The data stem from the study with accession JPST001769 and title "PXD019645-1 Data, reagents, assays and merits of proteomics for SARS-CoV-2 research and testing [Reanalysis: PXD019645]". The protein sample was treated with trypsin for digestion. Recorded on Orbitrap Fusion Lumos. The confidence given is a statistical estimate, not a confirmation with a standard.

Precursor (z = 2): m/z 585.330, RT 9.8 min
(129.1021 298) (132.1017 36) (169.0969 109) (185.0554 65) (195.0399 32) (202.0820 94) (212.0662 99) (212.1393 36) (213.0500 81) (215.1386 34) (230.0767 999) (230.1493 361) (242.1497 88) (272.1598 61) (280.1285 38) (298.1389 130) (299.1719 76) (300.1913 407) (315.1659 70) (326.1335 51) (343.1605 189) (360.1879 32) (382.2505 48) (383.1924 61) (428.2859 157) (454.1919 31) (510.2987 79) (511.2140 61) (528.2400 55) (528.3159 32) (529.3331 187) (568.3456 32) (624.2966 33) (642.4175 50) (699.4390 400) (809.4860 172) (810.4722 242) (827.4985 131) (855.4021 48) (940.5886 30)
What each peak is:
ion	m/z
y6	642.4175
y7 +G	699.4390
y8 +Q	827.4985
b3 +ENV	343.1605
b5 +QG	528.2400
y1-H2O	129.1021
y8-H2O	809.4860
y8-NH3	810.4722
b3-NH3	326.1335
b4-NH3	454.1919
b5-NH3	511.2140
a3	315.1659
Proposed peptide: ENVQGVVIPSK
Conf.: 90%
Mods: none; Monoisotopic mass: 1168.6452 Da; Intensity explained: 33%; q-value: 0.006; Order not fixed by the main ion series: E1-V3, V6-K11